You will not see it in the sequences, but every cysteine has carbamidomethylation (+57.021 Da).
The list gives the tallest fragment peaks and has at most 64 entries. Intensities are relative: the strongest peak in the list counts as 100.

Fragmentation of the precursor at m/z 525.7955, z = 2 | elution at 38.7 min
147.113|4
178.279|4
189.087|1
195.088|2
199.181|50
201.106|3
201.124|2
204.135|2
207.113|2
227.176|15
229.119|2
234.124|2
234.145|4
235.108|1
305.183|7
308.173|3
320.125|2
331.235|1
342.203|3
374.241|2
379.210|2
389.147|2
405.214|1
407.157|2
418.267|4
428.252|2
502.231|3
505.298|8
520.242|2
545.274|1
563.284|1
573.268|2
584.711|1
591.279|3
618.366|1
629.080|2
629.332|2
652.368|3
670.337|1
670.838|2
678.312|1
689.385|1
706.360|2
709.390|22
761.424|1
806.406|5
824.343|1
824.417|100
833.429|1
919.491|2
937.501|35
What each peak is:
147.11 → y1 +K
234.15 → y2 +S
305.18 → y3 +A
418.27 → y4 +L
505.30 → y5 +S
652.37 → y6 +F
709.39 → y7 +G
824.42 → y8 +D
937.50 → y9 +L
227.18 → b2 +IL
342.20 → b3 +D
806.41 → y8-18
919.49 → y9-18
199.18 → a2
201.12 → internal SL
207.11 → internal FS-28
229.12 → internal LD
235.11 → internal FS
320.13 → internal DGF
405.21 → internal GFSL
407.16 → internal DGFS
Interpretation: ILDGFSLASK (99%)
Monoisotopic mass: 1049.5757 Da
Precursor error: +0.7 ppm
Matched intensity: 84%
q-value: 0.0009
Protein match: G patch domain-containing protein 1 (GPATCH1, Q9BRR8)
Residues whose order the peaks leave open: none

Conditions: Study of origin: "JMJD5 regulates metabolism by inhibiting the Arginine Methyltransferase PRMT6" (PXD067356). The study covers Homo sapiens and Mus musculus. Sample details: genotype: JMJD5 wild type. The peptides come from proteins digested with trypsin. Precursors were fragmented using HCD; instrument: Orbitrap Fusion Lumos.